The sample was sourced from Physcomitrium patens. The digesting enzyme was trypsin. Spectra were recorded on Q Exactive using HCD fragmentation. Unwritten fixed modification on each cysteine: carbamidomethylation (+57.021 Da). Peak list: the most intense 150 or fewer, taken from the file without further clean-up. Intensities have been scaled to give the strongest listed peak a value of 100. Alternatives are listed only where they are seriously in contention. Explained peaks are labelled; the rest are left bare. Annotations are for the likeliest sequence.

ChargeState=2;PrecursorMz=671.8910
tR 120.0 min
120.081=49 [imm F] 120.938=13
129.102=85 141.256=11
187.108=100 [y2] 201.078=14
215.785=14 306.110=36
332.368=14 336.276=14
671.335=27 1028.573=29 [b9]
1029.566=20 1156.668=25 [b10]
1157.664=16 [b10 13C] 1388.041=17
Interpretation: KPVSINEFLKPA
Certainty: 0.60
Measured neutral mass: 1341.767 Da